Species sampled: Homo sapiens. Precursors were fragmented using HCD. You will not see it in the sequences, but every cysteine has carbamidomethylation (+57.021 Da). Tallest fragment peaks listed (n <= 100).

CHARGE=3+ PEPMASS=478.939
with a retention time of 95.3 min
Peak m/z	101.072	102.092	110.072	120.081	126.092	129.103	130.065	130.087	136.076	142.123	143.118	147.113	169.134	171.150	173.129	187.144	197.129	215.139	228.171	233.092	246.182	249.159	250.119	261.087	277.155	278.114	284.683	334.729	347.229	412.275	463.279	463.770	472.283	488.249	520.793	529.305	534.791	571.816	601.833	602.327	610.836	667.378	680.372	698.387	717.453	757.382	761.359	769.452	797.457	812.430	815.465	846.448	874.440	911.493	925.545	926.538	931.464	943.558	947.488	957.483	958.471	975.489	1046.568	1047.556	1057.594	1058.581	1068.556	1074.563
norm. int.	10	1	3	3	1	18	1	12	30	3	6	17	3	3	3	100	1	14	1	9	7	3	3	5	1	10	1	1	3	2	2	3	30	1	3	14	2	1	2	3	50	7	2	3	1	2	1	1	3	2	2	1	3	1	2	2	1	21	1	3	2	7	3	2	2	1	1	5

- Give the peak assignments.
  y1-H2O 129.103
y1-NH3 130.087
immonium Y 136.076
y1 147.113
a2 187.144
b2-H2O 197.129
b2 215.139
y2-H2O 228.171
y2 246.182
internal-LY-CO 249.159
internal-YN-CO 250.119
internal-LY 277.155
internal-YN 278.114
y3 347.229
y8-H2O(2+) 463.279
y8-NH3(2+) 463.770
y8(2+) 472.283
b8(2+) 488.249
y9-NH3(2+) 520.793
y9(2+) 529.305
y10-H2O(2+) 601.833
y10-NH3(2+) 602.327
y10(2+) 610.836
y11(2+) 667.378
internal-PERTIT 698.387
a7 846.448
b7 874.440
y8-H2O 925.545
y8-NH3 926.538
y8 943.558
b8-H2O 957.483
b8-NH3 958.471
b8 975.489
y9 1057.594

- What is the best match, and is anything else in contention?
  TLYNPERTITVK
Assignment confidence: 99%